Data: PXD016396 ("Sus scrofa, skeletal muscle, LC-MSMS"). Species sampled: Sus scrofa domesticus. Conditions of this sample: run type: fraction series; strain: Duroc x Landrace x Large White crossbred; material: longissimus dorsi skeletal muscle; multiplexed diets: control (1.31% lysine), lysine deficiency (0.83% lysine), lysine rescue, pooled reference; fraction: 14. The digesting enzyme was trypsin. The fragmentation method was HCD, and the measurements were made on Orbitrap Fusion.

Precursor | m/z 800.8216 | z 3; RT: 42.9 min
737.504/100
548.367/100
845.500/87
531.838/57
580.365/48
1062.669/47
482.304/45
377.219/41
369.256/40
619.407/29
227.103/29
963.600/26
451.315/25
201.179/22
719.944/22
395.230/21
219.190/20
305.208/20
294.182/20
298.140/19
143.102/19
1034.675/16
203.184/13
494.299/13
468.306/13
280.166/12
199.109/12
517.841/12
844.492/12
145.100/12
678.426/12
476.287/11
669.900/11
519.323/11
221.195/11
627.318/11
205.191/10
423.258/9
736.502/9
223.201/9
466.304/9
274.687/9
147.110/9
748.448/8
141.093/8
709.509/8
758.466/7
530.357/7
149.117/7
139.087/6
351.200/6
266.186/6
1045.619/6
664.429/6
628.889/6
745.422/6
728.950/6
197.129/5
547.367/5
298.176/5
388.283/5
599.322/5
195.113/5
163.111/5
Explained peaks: y1 = 451.315, y2 = 548.367, y2 2+ = 274.687, y3 = 619.407, y4 = 748.448, y5 = 845.500, y5 2+ = 423.258, y7 = 1045.619, y10 2+ = 669.900, b1 = 737.504, b1 2+ = 369.256, b3 = 963.600, b3 2+ = 482.304, b4 = 1062.669, b4 2+ = 531.838, b5 2+ = 580.365, b6 2+ = 628.889, b7 2+ = 678.426, b8 2+ = 728.950, y2-H2O = 530.357, b8-H2O 2+ = 719.944, a1 = 709.509, a4 = 1034.675, internal PP = 195.113, internal VP = 197.129, internal PE-CO = 199.109, internal PE = 227.103, internal PVT-H2O = 280.166, internal VPP = 294.182, internal PEA = 298.140, internal PVT = 298.176
Shortlist:
#1 [+304.2054]-K[+304.2054]PEVPPVTVPEAPK[+304.2054], probability 0.99
Modifications: an iTRAQ 8-plex tag on the N-terminus, an iTRAQ 8-plex tag on K1 and an iTRAQ 8-plex tag on K14; Chemical formula: C90[13C]21H186N25[15N]3O29; Mass error: -5.3 ppm; Share of listed intensity explained: 69%; Bond coverage: 12 of 13; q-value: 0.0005; Observed mass: 2399.443 Da